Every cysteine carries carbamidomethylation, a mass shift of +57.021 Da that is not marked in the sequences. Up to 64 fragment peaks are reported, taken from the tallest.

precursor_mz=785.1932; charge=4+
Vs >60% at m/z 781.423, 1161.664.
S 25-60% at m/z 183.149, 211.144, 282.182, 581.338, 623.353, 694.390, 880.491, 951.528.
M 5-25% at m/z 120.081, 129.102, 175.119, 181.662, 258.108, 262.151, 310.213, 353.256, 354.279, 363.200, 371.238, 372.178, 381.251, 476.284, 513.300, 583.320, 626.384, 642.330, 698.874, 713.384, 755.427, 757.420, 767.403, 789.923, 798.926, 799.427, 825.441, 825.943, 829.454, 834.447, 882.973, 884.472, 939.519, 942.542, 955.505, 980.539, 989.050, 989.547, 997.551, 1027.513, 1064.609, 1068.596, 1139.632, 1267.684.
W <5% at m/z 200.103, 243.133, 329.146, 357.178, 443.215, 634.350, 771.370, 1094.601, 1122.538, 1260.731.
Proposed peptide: LKEAALEELAAQEVTAPLVPLAVSAFLTSR
Assignment confidence: confident
Not ruled out: none found
Molecular formula: C142H237N35O44
Monoisotopic mass: 3136.7384 Da
Bonds covered: 24 of 29
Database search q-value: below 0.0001
Protein: Polyketide synthase Pks13 (pks13, I6X8D2)
Taxon: Mycobacterium tuberculosis
Peak annotations: 781.423 y7, 1161.664 y11, 951.528 y9, 623.353 y5, 880.491 y8, 211.144 int PL, 581.338 y11 2+, 183.149 int PL-CO, 282.182 int APL, 694.390 y6, 476.284 y4, 363.200 y3, 310.213 int PLV, 381.251 int APLV, 884.472 b8, 1068.596 b10, 834.447 b16 2+, 1064.609 y10, 1139.632 b11, 989.547 b19 2+ isotope, 997.551 b9, 882.973 b17 2+, 825.943 b16-NH3 2+, 939.519 b18 2+, 626.384 b6, 120.081 immonium F, 698.874 b13 2+, 825.441 b16-H2O 2+, 175.119 y1, 989.050 b19 2+, 262.151 y2, 789.923 b15-H2O 2+, 799.427 b15 2+ isotope, 372.178 int LEE, 755.427 b7, 513.300 b5, 980.539 b9-NH3, 258.108 int QE, 1267.684 b12, 798.926 b15 2+, 200.103 int AQ, 443.215 int ALEE, 357.178 int QEV, 243.133 int LE, 634.350 b12 2+, 329.146 int AQE, 1260.731 y12

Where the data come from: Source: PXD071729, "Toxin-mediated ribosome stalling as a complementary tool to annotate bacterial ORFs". The biological material was derived from Mycobacterium tuberculosis H37Rv. The digest was prepared with trypsin. Source instrument: Orbitrap Eclipse.